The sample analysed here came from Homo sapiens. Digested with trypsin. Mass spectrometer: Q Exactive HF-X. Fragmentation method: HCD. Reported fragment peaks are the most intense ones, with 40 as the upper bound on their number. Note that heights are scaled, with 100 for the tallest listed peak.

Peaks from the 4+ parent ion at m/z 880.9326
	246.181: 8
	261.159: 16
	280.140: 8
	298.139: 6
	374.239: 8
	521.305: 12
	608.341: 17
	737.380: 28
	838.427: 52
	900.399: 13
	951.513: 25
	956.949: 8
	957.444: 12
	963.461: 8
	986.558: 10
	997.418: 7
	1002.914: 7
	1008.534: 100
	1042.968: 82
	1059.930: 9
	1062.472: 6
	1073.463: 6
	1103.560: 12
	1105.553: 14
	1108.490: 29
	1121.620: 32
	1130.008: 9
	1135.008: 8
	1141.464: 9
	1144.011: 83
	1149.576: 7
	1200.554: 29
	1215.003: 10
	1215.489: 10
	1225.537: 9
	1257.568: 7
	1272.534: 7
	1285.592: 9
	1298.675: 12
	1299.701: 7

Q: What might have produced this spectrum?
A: AAHSEGNTTAGLDMREGTIGDMAILGITESFQVK
Reliability: 99%

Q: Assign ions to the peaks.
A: 1008.534 -> y9, 1144.011 -> b23++, 1042.968 -> b21++, 838.427 -> y7, 1121.620 -> y10, 1108.490 -> b22++, 1200.554 -> b24++, 737.380 -> y6, 951.513 -> y8, 608.341 -> y5, 261.159 -> y4++, 900.399 -> b18++, 957.444 -> b19++ 13C, 521.305 -> y4, 1285.592 -> b26++, 1225.537 -> b13, 246.181 -> y2, 1135.008 -> b23-H2O++, 956.949 -> b19++, 280.140 -> b3, 374.239 -> y3, 997.418 -> b11

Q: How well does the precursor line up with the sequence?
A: The error is +1.1 ppm, given a calculated m/z of 880.9316.

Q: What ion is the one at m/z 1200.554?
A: The peak at m/z 1200.554 is the ion b24++, which here means the first 24 residues (AAHSEGNTTAGLDMREGTIGDMAI), charge 2+.